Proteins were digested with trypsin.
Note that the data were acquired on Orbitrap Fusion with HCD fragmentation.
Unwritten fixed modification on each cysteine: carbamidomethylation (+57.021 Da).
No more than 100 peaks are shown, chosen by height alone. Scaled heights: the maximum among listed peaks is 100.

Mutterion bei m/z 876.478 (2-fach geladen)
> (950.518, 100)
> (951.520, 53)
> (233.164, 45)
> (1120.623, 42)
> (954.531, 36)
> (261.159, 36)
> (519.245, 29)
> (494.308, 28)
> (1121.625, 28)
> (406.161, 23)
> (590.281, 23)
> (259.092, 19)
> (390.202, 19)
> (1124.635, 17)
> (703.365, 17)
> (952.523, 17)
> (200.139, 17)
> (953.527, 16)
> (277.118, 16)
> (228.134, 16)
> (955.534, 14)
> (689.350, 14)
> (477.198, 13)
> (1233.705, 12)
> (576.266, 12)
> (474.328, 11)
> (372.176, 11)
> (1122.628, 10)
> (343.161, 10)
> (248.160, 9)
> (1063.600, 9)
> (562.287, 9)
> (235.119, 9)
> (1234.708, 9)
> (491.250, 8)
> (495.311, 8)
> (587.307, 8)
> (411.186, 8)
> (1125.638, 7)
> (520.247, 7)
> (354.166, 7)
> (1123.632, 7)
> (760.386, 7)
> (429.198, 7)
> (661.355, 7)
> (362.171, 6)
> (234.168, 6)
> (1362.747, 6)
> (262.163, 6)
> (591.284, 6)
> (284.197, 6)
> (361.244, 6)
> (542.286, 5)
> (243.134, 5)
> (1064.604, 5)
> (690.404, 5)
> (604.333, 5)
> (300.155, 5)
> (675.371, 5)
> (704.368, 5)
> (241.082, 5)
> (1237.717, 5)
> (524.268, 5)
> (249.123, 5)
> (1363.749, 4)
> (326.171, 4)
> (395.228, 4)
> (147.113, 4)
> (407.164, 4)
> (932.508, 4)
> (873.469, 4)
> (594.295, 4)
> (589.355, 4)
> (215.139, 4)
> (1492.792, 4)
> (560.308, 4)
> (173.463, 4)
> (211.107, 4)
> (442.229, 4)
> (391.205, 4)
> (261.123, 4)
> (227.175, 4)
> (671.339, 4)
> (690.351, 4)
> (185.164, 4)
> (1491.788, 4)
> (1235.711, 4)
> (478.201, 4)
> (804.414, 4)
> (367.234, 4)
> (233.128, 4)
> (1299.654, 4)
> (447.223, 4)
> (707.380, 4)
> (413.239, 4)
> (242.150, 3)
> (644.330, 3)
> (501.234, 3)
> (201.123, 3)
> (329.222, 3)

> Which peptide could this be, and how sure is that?
LFEEIGIPYTDLITK
Assignment confidence: 99%

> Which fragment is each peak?
147.113 is y1+; 248.160 is y2+; 361.244 is y3+; 474.328 is y4+; 589.355 is y5+; 690.404 is y6+; 950.518 is y8+; 1063.600 is y9+; 1120.623 is y10+; 1233.705 is y11+; 1362.747 is y12+; 1491.788 is y13+; 261.159 is b2+; 390.202 is b3+; 519.245 is b4+; 689.350 is b6+; 932.508 is y8-H2O+; 501.234 is b4-H2O+; 671.339 is b6-H2O+; 233.164 is a2+; 491.250 is a4+; 661.355 is a6+; 215.139 is internal IT; 227.175 is internal LI; 233.128 is internal PY-CO; 241.082 is internal EE-H2O; 243.134 is internal EI; 249.123 is internal FE-CO; 259.092 is internal EE; 261.123 is internal PY; 277.118 is internal FE; 284.197 is internal IGI; 300.155 is internal EIG; 354.166 is internal EEI-H2O; 362.171 is internal PYT; 372.176 is internal EEI; 406.161 is internal FEE; 413.239 is internal EIGI; 429.198 is internal EEIG; 477.198 is internal PYTD; 590.281 is internal PYTDL; 703.365 is internal PYTDLI; 234.168 is a2+ isotope; 262.163 is b2+ isotope; 391.205 is b3+ isotope; 407.164 is internal FEE isotope; 478.201 is internal PYTD isotope; 520.247 is b4+ isotope; 591.284 is internal PYTDL isotope; 690.351 is b6+ isotope; 704.368 is internal PYTDLI isotope; 951.520 is y8+ isotope; 952.523 is y8+ 2nd isotope; 953.527 is y8+ 3rd isotope; 1064.604 is y9+ isotope; 1121.625 is y10+ isotope; 1122.628 is y10+ 2nd isotope; 1123.632 is y10+ 3rd isotope; 1234.708 is y11+ isotope; 1235.711 is y11+ 2nd isotope; 1363.749 is y12+ isotope; 1492.792 is y13+ isotope

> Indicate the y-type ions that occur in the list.
y1, y2, y3, y4, y5, y6, y8, y9, y10, y11, y12 and y13.

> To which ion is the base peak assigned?
m/z 950.518 is assigned as y8+, that is, the last 8 residues (PYTDLITK), charge 1+.